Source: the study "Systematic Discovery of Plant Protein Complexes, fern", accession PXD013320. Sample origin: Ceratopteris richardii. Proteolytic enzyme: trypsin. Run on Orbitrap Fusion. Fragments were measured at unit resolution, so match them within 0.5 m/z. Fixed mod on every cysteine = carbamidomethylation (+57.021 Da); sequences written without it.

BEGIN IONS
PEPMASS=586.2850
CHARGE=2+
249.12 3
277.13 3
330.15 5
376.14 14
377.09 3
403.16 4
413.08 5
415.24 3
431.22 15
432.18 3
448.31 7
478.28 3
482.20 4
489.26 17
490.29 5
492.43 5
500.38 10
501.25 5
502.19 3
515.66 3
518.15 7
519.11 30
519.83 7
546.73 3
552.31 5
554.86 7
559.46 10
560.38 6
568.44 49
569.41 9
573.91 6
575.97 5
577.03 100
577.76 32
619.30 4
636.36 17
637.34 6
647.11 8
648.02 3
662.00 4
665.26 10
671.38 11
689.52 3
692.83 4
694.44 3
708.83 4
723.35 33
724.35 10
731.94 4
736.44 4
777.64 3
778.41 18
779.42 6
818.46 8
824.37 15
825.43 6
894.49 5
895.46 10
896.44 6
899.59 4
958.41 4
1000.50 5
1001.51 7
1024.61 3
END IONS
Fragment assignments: 249.12: a(2), 277.13: b(2), 330.15: b(3)-H2O, 376.14: y(3), 377.09: y(3) 13C, 431.22: b(4)-H2O, 489.26: y(4), 490.29: y(4) 13C, 518.15: b(5)-H2O, 577.03: parent-H2O^2+, 619.30: y(5)-NH3, 636.36: y(5), 637.34: y(5) 13C, 665.26: b(6)-H2O, 723.35: y(6), 724.35: y(6) 13C, 778.41: b(7)-H2O, 779.42: b(7)-H2O 13C, 824.37: y(7), 825.43: y(7) 13C, 895.46: y(8), 896.44: y(8) 13C
Match: EFATSFLNDK
Assignment confidence: secure, 99%
Alternatives: -
Mods: none | Precursor mass error: -0.2 ppm | Protein: protein disulfide-isomerase (KP509_28G042400, A0A8T2RDR5) | Protein positions: 417-426 | Measured neutral mass: 1170.555 Da